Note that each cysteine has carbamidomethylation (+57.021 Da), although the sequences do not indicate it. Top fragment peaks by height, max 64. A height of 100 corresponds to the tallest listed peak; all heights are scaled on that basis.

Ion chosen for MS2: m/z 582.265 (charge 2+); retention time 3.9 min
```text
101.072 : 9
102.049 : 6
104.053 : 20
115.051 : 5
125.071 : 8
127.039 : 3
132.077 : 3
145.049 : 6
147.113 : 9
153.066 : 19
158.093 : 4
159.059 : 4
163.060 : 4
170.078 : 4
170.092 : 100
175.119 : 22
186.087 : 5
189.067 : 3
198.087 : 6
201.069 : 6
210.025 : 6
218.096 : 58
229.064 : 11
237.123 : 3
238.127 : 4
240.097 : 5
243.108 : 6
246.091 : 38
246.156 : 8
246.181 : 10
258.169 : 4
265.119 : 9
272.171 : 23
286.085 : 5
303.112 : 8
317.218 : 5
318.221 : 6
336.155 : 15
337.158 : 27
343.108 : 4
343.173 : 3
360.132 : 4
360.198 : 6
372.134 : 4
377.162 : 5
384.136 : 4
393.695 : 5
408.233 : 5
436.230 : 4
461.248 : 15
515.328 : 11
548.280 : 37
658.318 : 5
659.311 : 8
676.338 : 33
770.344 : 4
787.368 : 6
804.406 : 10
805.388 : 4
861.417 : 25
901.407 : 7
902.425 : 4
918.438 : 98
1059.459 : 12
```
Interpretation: NMGGQQSTNAR (prob. 0.99)
Mods: none
Molecular formula: C43H74N18O18S
Calculated monoisotopic mass: 1162.5149 Da
Explained intensity: 55%
Bonds covered: 9 of 10
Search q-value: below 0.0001
Order not fixed by the main ion series: N1-M2
Peak annotations: 175.119: y1, 246.156: y2, 360.198: y3, 461.248: y4, 548.280: y5, 676.338: y6, 861.417: y8, 918.438: y9, 246.091: b2, 303.112: b3, 360.132: b4, 158.093: y1-NH3, 343.173: y3-NH3, 659.311: y6-NH3, 787.368: y7-NH3, 393.695: y7-H2O++, 901.407: y9-NH3, 229.064: b2-NH3, 286.085: b3-NH3, 343.108: b4-NH3, 218.096: a2, 115.051: GG internal, 186.087: GQ internal, 189.067: MG internal, 243.108: GGQ internal, 101.072: imm(Q), 104.053: imm(M)

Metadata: Origin (species): Chlamydomonas reinhardtii. Conditions of this sample: strain: 21gr (CC-1690, mt+); genotype: wild type; material: cilia. The proteins underwent trypsin digestion. MS/MS on Q Exactive HF, fragmentation by HCD.